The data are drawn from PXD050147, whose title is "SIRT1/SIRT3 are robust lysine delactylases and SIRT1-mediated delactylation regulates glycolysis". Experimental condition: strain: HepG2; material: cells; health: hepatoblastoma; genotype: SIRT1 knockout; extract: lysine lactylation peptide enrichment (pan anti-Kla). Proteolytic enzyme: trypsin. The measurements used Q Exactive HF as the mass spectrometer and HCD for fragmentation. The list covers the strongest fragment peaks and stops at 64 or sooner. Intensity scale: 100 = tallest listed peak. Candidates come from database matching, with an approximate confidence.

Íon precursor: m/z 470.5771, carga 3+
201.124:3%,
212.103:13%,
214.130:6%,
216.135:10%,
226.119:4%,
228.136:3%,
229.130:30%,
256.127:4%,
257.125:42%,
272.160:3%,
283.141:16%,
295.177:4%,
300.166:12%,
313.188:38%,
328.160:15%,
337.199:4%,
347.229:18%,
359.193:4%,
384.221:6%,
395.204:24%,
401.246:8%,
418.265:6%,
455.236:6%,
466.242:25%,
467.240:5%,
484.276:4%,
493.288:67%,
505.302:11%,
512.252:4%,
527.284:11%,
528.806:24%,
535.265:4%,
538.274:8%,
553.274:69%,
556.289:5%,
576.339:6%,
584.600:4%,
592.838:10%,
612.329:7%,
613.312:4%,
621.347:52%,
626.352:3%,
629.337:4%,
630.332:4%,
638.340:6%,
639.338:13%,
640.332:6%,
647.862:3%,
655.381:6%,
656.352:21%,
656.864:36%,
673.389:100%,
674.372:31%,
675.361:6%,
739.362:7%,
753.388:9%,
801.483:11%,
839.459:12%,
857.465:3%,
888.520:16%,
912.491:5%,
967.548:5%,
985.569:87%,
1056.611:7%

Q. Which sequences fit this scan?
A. GRPSGTTK(lac)SAGYR
Assignment confidence: 0.90
Not ruled out: nothing close

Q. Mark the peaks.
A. 395.204 y3; 466.242 y4; 553.274 y5; 753.388 y6; 214.130 b2; 455.236 b5; 556.289 b6; 535.265 y5-H2O; 538.274 b6-H2O